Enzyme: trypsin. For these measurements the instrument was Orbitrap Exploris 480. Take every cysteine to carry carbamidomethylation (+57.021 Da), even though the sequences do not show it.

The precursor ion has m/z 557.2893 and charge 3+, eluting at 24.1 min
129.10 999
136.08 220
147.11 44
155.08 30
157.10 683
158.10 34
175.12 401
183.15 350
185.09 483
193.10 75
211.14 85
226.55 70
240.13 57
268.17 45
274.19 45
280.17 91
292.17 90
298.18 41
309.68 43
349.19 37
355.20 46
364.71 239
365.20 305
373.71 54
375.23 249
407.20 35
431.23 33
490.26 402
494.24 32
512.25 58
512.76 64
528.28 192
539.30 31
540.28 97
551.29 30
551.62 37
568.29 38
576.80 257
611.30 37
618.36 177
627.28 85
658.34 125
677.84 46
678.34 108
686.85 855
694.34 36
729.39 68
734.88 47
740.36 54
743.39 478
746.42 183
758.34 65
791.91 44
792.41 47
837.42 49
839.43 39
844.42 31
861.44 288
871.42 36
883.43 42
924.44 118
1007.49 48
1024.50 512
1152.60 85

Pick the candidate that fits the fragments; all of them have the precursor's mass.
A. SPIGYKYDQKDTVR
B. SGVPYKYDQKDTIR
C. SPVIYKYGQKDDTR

A, that is, SPIGYKYDQKDTVR. Looking at matched b and y ions, we get 22 for A, 2 for B and 4 for C.

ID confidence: confident
Ions assigned: 136.08 [immonium Y], 157.10 [a2], 175.12 [y1], 183.15 [internal PI-CO], 185.09 [b2], 211.14 [internal PI], 268.17 [internal PIG], 274.19 [y2], 280.17 [b3-H2O], 292.17 [internal YK], 298.18 [b3], 309.68 [y5²⁺], 349.19 [internal GYK], 355.20 [b4], 364.71 [y6-H2O²⁺], 365.20 [y6-NH3²⁺], 373.71 [y6²⁺], 375.23 [y3], 431.23 [y7²⁺], 490.26 [y4], 512.25 [internal GYKY], 512.76 [y8²⁺], 528.28 [y13³⁺], 551.29 [p-H2O³⁺], 551.62 [p-NH3³⁺], 568.29 [y9-NH3²⁺], 576.80 [y9²⁺], 618.36 [y5], 658.34 [y10²⁺], 677.84 [y11-H2O²⁺], 678.34 [y11-NH3²⁺], 686.85 [y11²⁺], 729.39 [y6-NH3], 734.88 [y12-NH3²⁺], 743.39 [y12²⁺], 746.42 [y6], 791.91 [y13²⁺], 792.41 [y13²⁺ isotope], 844.42 [y7-NH3], 861.44 [y7], 924.44 [b8], 1007.49 [y8-NH3], 1024.50 [y8], 1152.60 [y9]